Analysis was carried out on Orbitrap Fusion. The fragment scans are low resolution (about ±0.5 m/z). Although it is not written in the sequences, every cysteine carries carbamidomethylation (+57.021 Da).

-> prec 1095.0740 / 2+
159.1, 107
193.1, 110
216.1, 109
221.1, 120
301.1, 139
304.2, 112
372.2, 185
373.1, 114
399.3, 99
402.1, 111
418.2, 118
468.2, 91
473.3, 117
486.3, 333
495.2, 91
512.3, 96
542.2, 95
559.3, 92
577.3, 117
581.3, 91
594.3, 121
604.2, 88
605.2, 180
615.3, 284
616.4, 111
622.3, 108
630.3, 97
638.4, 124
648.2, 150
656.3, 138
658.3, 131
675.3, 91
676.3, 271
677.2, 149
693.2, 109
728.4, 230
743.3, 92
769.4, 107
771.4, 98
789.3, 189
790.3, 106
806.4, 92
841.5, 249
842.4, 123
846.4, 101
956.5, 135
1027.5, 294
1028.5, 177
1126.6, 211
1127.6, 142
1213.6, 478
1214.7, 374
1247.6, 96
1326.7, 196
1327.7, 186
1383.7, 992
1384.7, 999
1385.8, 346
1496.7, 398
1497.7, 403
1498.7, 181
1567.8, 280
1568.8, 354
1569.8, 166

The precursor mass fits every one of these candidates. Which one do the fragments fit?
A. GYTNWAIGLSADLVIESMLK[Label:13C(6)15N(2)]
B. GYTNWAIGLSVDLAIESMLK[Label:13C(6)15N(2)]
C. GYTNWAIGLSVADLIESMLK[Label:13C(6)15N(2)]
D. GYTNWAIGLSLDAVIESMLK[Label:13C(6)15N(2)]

C - GYTNWAIGLSVADLIESMLK[Label:13C(6)15N(2)]. The matched b and y ions number 14 for A, 15 for B, 17 for C and 14 for D.

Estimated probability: 99%
Labelled peaks:
* 399.3 = y3 +MLK[Label:13C(6)15N(2)]
* 486.3 = y4 +S
* 615.3 = y5 +E
* 728.4 = y6 +I
* 841.5 = y7 +L
* 956.5 = y8 +D
* 1027.5 = y9 +A
* 1126.6 = y10 +V
* 1213.6 = y11 +S
* 1326.7 = y12 +L
* 1383.7 = y13 +G
* 1496.7 = y14 +I
* 1567.8 = y15 +A
* 221.1 = b2 +GY
* 622.3 = b5 +TNW
* 693.2 = b6 +A
* 806.4 = b7 +I
* 468.2 = y4-H2O
* 304.2 = b3-H2O
* 418.2 = b4-H2O
* 604.2 = b5-H2O
* 605.2 = b5-NH3
* 675.3 = b6-H2O
* 676.3 = b6-NH3
* 789.3 = b7-NH3
* 846.4 = b8-NH3
* 193.1 = a2
* 594.3 = a5
* 159.1 = imm. W
* 616.4 = y5 isotope
* 677.2 = b6-NH3 isotope
* 790.3 = b7-NH3 isotope
* 842.4 = y7 isotope
* 1028.5 = y9 isotope
* 1127.6 = y10 isotope
* 1214.7 = y11 isotope
* 1327.7 = y12 isotope
* 1384.7 = y13 isotope
* 1497.7 = y14 isotope